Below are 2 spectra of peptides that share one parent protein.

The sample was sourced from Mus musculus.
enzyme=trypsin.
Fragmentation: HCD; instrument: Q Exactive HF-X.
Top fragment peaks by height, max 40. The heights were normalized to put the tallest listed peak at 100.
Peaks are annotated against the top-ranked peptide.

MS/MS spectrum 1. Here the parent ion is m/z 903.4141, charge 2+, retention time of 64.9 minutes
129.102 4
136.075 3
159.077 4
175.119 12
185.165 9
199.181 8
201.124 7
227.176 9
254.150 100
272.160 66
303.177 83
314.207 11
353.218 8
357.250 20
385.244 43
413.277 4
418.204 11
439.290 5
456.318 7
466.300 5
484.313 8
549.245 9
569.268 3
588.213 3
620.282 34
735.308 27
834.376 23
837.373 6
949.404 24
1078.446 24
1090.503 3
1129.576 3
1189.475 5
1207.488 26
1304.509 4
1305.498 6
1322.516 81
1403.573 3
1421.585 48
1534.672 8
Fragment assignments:
- 175.119: y1
- 303.177: y2
- 418.204: y3
- 549.245: y4
- 620.282: y5
- 735.308: y6
- 834.376: y7
- 949.404: y8
- 1078.446: y9
- 1207.488: y10
- 1322.516: y11
- 1421.585: y12
- 1534.672: y13
- 159.077: b2
- 272.160: b3
- 385.244: b4
- 484.313: b5
- 1189.475: y10-H2O
- 1304.509: y11-H2O
- 1305.498: y11-NH3
- 1403.573: y12-H2O
- 254.150: b3-H2O
- 466.300: b5-H2O
- 357.250: a4
- 456.318: a5
- 199.181: internal LL-CO
- 201.124: internal SL
- 227.176: internal LL
- 314.207: internal SLL
- 413.277: internal SLLV
Match: ASLLVDEEDVDAMDQR [near certain]

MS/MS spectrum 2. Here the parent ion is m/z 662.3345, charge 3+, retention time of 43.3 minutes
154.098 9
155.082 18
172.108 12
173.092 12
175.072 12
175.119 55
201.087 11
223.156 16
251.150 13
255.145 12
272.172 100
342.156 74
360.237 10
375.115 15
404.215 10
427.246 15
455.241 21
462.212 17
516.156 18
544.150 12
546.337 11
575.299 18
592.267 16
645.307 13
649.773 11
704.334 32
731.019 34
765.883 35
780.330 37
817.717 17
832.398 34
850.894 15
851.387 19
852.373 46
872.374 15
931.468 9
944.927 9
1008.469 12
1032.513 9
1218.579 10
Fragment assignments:
- 175.119: y1
- 272.172: y2
- 462.212: y4
- 575.299: y5
- 704.334: y6
- 832.398: y7
- 931.468: y8
- 1032.513: y9
- 1218.579: y11
- 765.883: y14^2
- 342.156: b3
- 455.241: b4
- 255.145: y2-NH3
- 404.215: b8-NH3^2
- 427.246: a4
- 223.156: internal HI-CO
- 251.150: internal HI
Match: FGHIPSKGETVQEICSPR [near certain]

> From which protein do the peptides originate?
Nuclear pore complex protein Nup98-Nup96 (Nup98, Q6PFD9).